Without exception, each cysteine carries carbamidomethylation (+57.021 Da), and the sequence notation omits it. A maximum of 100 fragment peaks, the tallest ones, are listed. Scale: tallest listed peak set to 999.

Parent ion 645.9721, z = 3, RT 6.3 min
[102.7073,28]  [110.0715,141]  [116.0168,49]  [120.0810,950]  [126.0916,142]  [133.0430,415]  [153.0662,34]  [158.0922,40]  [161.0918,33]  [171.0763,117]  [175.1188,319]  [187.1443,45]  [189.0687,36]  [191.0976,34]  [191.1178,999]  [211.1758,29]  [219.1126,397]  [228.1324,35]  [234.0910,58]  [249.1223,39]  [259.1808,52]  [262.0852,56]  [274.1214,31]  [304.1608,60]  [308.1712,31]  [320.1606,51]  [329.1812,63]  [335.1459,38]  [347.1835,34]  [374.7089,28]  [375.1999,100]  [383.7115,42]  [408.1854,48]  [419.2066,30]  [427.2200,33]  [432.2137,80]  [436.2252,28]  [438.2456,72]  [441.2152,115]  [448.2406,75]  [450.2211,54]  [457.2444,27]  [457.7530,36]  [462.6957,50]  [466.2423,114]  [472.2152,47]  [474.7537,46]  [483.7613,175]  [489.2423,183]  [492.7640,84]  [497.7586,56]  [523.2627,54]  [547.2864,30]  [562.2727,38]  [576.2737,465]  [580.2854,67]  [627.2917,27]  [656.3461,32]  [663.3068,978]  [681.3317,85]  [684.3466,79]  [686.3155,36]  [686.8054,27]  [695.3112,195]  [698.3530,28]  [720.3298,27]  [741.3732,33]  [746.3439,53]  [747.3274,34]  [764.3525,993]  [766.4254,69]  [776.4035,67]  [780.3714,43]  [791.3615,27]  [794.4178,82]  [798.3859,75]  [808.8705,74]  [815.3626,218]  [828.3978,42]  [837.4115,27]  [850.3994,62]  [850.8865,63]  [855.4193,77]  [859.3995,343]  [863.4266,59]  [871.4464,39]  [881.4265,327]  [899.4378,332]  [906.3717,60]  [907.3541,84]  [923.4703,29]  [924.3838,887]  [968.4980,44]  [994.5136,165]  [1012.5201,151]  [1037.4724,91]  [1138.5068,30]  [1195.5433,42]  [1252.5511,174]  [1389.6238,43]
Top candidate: AFTGK[Acetyl]HGGTICTSSNAER
ID confidence: firm
Mods: acetylation on K5
Theoretical neutral mass: 1934.8905 Da
Bonds covered: 16 of 17
Source protein: Quinolinate synthase (nadA, Q9F364)
Position in protein: 172-189
Taxon: Streptomyces coelicolor
Observed mass: 1934.894 Da
Fragment assignments:
110.0715 immonium H
120.0810 immonium F
126.0916 immonium K(ac)-NH3
133.0430 immonium C(cam)
158.0922 y1-NH3+
175.1188 y1+
191.1178 a2+
219.1126 b2+
228.1324 GK[Acetyl] internal
234.0910 CT-CO internal
249.1223 FT internal
262.0852 CT internal
274.1214 IC internal
304.1608 y2+
308.1712 K[Acetyl]H internal
320.1606 b3+
329.1812 TGK[Acetyl] internal
375.1999 y3+
441.2152 b9-H2O++
450.2211 b9++
462.6957 y8++
466.2423 TGK[Acetyl]H internal
472.2152 y4-NH3+
489.2423 y4+
497.7586 b10-H2O++
547.2864 b5+
576.2737 y5+
663.3068 y6+
684.3466 b6+
686.3155 y13-H2O++
686.8054 y13-NH3++
695.3112 y13++
741.3732 b7+
746.3439 y7-H2O+
747.3274 y7-NH3+
764.3525 y7+
780.3714 y14++
798.3859 b8+
808.8705 y15++
850.3994 y16-H2O++
850.8865 y16-NH3++
859.3995 y16++
871.4464 a9+
881.4265 b9-H2O+
899.4378 b9+
906.3717 y8-H2O+
907.3541 y8-NH3+
924.3838 y8+
994.5136 b10-H2O+
1012.5201 b10+
1037.4724 y9+
1138.5068 y10+
1195.5433 y11+
1252.5511 y12+
1389.6238 y13+

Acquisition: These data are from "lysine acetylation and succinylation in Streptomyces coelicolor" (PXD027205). The sample was obtained from Streptomyces coelicolor. Recorded for this sample: strain: M145; material: mycelium cells; medium: TSB with 50 mM glucose; time: log phase, 2 days. Digestion protease: trypsin. Spectra were acquired by HCD fragmentation; the instrument was Q Exactive HF-X.